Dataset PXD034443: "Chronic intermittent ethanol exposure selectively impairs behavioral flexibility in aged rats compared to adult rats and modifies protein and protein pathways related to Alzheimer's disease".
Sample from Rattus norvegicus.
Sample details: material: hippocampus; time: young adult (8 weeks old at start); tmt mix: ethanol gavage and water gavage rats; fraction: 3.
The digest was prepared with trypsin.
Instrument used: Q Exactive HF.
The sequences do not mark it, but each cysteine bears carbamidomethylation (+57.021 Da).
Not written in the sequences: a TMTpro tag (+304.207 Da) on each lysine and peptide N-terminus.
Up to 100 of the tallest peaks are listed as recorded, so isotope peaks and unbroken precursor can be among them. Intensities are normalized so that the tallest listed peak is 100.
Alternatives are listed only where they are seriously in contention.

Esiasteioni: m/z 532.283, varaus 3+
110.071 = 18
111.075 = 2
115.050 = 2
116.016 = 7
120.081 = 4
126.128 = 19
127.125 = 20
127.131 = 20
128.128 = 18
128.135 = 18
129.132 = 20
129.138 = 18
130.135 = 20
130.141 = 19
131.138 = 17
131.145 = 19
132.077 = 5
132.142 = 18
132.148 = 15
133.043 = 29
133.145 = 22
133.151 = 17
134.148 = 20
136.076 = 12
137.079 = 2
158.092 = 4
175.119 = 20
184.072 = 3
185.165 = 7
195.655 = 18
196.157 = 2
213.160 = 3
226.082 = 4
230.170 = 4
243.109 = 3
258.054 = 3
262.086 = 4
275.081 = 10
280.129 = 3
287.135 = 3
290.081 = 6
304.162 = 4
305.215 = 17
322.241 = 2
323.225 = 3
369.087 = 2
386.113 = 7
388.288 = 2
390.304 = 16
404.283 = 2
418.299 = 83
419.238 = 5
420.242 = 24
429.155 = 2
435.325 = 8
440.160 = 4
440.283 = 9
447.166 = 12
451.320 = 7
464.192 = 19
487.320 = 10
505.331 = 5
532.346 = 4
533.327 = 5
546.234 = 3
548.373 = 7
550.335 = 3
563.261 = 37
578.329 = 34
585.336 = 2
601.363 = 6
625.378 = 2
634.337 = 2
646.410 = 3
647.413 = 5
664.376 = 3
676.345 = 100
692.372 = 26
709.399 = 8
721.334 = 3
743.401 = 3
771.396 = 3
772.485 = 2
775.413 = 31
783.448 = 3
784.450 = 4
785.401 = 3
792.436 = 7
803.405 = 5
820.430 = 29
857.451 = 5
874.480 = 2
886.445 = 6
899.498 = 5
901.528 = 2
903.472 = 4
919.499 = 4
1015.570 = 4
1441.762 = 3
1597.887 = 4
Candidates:
* ICNQVLVCER: 0.99
Calculated mass: 1593.8292 Da
Matched intensity: 76%
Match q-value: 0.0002
Residues the ladder does not order: none
Marked peaks:
mz,ion
126.128,reporter
127.125,reporter
127.131,reporter
128.128,reporter
128.135,reporter
129.132,reporter
129.138,reporter
130.135,reporter
130.141,reporter
131.138,reporter
131.145,reporter
132.142,reporter
132.148,reporter
133.043,Imm-C(cam)
133.145,reporter
133.151,reporter
134.148,reporter
158.092,y1-NH3
175.119,y1
185.165,internal VL-CO
213.160,internal VL
243.109,internal NQ
262.086,internal CE-CO
275.081,internal CN
287.135,y2-NH3
290.081,internal CE
304.162,y2
305.215,tag ion
390.304,a1
418.299,b1
440.283,internal QVLV
447.166,y3-NH3
464.192,y3
546.234,y4-NH3
550.335,a2
563.261,y4
578.329,b2
664.376,a3
676.345,y5
692.372,b3
775.413,y6
792.436,a4
803.405,b4-NH3
820.430,b4
886.445,y7-NH3
903.472,y7
919.499,b5